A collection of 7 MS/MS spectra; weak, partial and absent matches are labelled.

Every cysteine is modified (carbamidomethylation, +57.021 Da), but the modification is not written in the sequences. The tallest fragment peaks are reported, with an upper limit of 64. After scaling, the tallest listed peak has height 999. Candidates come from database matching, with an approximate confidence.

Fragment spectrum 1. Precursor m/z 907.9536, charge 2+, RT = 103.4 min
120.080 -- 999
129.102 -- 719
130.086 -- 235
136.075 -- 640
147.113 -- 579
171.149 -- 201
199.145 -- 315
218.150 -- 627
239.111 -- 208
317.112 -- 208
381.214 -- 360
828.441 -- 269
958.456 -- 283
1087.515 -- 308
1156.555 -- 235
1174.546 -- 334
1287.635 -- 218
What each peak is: none made
Plausible peptides: unidentified

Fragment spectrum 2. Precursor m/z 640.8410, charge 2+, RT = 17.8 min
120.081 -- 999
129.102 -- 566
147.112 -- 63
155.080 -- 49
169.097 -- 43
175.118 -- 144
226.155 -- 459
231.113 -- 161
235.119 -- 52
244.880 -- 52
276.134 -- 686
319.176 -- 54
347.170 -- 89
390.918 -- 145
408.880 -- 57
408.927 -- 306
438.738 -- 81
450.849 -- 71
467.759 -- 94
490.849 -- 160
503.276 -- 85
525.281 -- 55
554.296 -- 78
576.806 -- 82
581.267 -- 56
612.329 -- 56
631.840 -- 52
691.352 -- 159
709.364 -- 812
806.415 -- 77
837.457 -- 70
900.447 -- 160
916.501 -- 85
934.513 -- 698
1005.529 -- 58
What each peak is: {"y1 +K": 147.112, "y5": 525.281, "y7 +PS": 709.364, "y8 +K": 837.457, "y9 +P": 934.513, "y9(2+)": 467.759, "y10 +A": 1005.529, "y10(2+)": 503.276, "y11(2+) +F": 576.806, "y12(2+) +A": 612.329, "b3 +GAF": 276.134, "b4 +A": 347.170, "b10": 900.447, "y1-18": 129.102, "y7-18": 691.352, "y9-18": 916.501, "a4": 319.176, "parent-18(2+)": 631.840, "internal GP": 155.080, "internal AP": 169.097, "internal PK": 226.155, "internal PH": 235.119, "internal PKPSSG": 554.296, "F immonium": 120.081}
Plausible peptides:
1. GAFAPKPSSGPHK (firm, 99%)
Chemical formula: C58H89N17O16 | Order not fixed by the main ion series: P7-S8, S9-G10, P11-H12

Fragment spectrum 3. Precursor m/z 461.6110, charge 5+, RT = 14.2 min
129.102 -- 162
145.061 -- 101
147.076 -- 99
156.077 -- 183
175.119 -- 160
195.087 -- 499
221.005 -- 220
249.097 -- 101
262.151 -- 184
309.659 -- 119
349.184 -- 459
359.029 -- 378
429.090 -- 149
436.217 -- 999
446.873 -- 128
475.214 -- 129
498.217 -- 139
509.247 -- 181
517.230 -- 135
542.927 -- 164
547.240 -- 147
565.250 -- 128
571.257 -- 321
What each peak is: none made
Plausible peptides: no confident match

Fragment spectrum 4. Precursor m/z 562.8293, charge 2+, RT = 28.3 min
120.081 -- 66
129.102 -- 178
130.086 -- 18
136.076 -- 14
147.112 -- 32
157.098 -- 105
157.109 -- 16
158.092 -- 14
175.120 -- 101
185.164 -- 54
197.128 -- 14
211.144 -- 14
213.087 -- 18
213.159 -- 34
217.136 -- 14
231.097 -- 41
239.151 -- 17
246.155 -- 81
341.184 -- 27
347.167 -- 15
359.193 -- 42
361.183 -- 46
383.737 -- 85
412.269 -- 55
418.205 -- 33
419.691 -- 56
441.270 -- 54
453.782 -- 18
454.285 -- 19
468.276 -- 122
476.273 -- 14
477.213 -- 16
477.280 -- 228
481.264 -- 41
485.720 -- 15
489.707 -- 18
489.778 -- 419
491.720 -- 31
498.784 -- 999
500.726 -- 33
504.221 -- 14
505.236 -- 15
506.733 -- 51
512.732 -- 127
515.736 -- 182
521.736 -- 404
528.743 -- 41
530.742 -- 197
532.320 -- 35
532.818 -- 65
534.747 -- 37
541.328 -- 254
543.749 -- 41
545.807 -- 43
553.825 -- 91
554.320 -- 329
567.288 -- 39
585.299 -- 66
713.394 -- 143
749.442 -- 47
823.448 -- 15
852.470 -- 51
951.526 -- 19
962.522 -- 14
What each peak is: {"y1 +K": 147.112, "y3 +PD": 359.193, "y6 +PTR": 713.394, "b1 +[Carbamyl]-L": 157.098, "b3 +VR": 412.269, "b6(2+) +PTR": 383.737, "b8(2+) +PD": 489.778, "y1-17": 130.086, "y3-18": 341.184, "y7-17": 852.470, "y8-17": 951.526, "y8-17(2+)": 476.273, "b4-18(2+)": 246.155, "b6-17": 749.442, "b8-17(2+)": 481.264, "a1": 129.102, "parent-18(2+)": 553.825, "parent-17(2+)": 554.320, "internal PTRPD": 567.288}
Plausible peptides:
1. [Carbamyl]-LVRPTRPDK (fair, 80%)
2. something unlisted (speculative, 20%)

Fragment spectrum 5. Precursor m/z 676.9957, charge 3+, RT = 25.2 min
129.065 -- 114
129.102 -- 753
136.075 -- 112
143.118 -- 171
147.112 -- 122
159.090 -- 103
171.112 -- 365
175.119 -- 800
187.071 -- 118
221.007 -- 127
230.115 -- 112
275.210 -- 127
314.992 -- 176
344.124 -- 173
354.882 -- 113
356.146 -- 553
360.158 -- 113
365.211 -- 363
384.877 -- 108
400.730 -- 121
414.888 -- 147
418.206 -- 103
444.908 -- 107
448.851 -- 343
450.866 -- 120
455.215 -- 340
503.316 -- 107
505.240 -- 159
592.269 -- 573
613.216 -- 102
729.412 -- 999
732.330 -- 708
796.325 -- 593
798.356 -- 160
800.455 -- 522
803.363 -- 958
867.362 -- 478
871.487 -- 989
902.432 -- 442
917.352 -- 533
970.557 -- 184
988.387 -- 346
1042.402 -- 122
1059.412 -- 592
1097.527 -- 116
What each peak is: none made
Plausible peptides: unknown

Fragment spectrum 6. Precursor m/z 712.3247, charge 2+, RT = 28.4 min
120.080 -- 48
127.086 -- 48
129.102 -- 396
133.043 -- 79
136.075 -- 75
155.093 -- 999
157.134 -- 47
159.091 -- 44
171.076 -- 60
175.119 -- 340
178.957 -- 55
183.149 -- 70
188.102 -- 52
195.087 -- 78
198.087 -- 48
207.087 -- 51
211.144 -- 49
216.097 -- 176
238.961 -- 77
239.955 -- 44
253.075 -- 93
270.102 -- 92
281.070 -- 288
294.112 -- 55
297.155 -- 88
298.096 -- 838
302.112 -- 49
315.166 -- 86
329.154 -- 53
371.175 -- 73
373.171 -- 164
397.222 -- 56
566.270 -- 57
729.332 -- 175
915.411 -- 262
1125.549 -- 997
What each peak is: {"y1 +R": 175.119, "y5": 566.270, "y6 +Y": 729.332, "y7 +W": 915.411, "y9 +PI": 1125.549, "b2 +HC": 298.096, "y3-17": 329.154, "a2": 270.102, "internal PI-28": 183.149, "internal PI": 211.144, "internal CPI": 371.175, "internal PIW": 397.222, "C(cam) immonium": 133.043, "Y immonium": 136.075, "W immonium": 159.091}
Plausible peptides:
1. HCPIWYGYNGR isolated at M+1 (firm, 99%)
Chemical formula: C65H87N19O16S | Order not fixed by the main ion series: H1-C2, P3-I4, G7-G10

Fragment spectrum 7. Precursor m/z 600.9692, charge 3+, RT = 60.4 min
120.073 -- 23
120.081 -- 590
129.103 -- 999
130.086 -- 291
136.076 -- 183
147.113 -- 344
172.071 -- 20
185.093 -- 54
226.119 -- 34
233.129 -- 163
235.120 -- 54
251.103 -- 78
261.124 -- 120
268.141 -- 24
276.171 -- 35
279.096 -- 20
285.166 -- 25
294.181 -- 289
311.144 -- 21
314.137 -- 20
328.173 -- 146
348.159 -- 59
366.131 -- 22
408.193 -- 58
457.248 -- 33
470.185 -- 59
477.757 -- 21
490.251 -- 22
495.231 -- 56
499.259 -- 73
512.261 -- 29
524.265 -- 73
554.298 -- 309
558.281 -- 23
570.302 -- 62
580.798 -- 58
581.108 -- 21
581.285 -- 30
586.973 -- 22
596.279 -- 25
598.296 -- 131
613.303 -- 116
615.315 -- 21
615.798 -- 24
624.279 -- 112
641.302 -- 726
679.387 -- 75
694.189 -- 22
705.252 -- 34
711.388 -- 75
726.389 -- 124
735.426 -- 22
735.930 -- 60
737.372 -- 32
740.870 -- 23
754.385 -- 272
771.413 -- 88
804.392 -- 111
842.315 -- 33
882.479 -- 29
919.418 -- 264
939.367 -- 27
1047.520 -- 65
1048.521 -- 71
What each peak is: {"y1 +K": 147.113, "y2 +F": 294.181, "y3 +Y": 457.248, "y4 +P": 554.298, "y6 +YS": 804.392, "y7 +D": 919.418, "y8 +K": 1047.520, "y8(2+)": 524.265, "y12(2+)": 737.372, "b1 +[Carbamyl]-Q": 172.071, "b2 +R": 328.173, "b4 +PS": 512.261, "b5 +E": 641.302, "b6 +I": 754.385, "b7 +K": 882.479, "b8(2+) +D": 499.259, "b9(2+) +Y": 580.798, "y1-18": 129.103, "y1-17": 130.086, "y2-18": 276.171, "b2-17": 311.144, "b3-17": 408.193, "b4-17": 495.231, "b5-17": 624.279, "b8-18(2+)": 490.251, "b10-17(2+)": 615.798, "a5": 613.303, "a6": 726.389, "internal PS": 185.093, "internal PY-28": 233.129, "internal YS": 251.103, "internal PY": 261.124, "internal DY": 279.096, "internal PSE": 314.137, "internal YSP": 348.159, "internal DYS": 366.131, "F immonium": 120.081, "Y immonium": 136.076, "y8+i": 1048.521}
Plausible peptides:
1. [Carbamyl]-QRPSEIKDYSPYFK (good, 85%)
2. something unlisted (speculative, 15%)
Chemical formula: C82H121N21O25 | Order not fixed by the main ion series: P3-S4

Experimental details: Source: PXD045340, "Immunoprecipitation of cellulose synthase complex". The biological material was derived from Arabidopsis thaliana. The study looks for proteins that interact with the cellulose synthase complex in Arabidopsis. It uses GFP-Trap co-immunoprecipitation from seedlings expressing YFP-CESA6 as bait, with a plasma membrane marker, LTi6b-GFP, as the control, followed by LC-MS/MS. Sample details: material: seedlings; genotype: expressing LTi6b-GFP; treatment: control bait LTi6b-GFP; time: 10 days old; extract: GFP-Trap immunoprecipitation, on-bead trypsin digest. The digesting enzyme was trypsin. The spectra come from Q Exactive, and fragmentation was by HCD.